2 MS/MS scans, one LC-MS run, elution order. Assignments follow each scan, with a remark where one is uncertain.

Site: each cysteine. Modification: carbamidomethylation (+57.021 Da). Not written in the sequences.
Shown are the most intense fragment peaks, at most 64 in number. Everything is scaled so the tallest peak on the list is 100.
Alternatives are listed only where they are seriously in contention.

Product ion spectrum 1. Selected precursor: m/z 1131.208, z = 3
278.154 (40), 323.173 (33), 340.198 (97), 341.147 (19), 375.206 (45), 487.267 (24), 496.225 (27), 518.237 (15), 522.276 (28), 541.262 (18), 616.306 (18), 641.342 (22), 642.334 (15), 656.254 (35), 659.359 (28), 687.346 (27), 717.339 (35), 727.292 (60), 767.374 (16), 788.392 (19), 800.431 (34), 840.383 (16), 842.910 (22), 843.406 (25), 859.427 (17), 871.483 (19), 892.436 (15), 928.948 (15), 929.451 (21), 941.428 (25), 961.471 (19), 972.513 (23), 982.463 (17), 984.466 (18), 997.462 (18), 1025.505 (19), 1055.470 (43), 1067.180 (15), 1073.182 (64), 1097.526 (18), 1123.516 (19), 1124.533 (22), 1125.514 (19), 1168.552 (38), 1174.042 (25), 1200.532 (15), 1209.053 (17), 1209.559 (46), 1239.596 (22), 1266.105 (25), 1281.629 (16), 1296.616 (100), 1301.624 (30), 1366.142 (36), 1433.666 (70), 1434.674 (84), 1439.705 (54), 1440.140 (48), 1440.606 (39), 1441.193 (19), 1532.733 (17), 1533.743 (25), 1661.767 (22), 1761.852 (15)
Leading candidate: TAPNKFEALATHDTMVEVHGALNTIACSMMK as its M+3 isotope (0.99)
PTMs: only the fixed ones | Matched intensity: 60%
Fragment assignments: 278.154: y2, 340.198: PNK internal, 487.267: PNKF internal, 496.225: y4, 522.276: b10++, 616.306: PNKFE internal, 641.342: b12++, 642.334: b6-NH3, 656.254: y5, 659.359: b6, 687.346: PNKFEA internal, 717.339: y13++, 727.292: y6, 788.392: b7, 840.383: y7, 859.427: b8, 928.948: b17++, 929.451: b17++ iso1, 941.428: y8, 972.513: b9, 1055.470: y9, 1124.533: parent-NH3+++, 1168.552: y10, 1200.532: y22-NH3++, 1209.053: y22++, 1209.559: y22++ iso1, 1239.596: y11, 1266.105: b24-H2O++, 1296.616: y12, 1433.666: y13, 1434.674: y13 iso1, 1532.733: y14, 1533.743: y14 iso1, 1661.767: y15

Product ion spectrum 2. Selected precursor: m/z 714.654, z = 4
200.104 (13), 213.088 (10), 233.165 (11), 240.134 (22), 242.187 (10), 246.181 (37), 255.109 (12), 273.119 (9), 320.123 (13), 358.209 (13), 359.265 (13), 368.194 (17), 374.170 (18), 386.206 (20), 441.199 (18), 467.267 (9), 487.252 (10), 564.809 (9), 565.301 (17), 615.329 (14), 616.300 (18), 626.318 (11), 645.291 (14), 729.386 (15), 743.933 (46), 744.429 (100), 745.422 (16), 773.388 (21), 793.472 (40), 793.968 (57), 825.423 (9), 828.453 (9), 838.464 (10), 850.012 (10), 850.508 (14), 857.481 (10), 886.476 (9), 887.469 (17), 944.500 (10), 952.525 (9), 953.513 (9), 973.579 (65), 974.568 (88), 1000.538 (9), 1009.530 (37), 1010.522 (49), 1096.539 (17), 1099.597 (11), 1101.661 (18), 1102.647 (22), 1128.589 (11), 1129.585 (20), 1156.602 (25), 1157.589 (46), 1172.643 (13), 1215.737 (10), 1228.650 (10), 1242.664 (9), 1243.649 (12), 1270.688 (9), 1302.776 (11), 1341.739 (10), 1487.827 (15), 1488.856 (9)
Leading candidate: ALAQKPDIDGFLVGGASLKPEFIQ[+0.9840]IVK (0.80); something unlisted (0.20)
Fragment assignments: 246.181: y2, 273.119: GGAS internal, 320.123: DGF internal, 359.265: y3, 374.170: PEF internal, 441.199: PDID internal, 616.300: PEFIQ[+0.9840] internal, 645.291: PDIDGF internal, 729.386: PEFIQ[+0.9840]I internal, 744.429: y14++, 793.968: y15++, 850.508: y16++, 952.525: b9, 974.568: y8, 1009.530: b10, 1102.647: y9, 1156.602: b11, 1172.643: y22++, 1215.737: y10, 1302.776: y11, 1487.827: y14

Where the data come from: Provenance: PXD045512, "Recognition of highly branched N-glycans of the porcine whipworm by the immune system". Species: Trichuris suis. Cleavage enzyme: trypsin. The spectra were recorded on Q Exactive.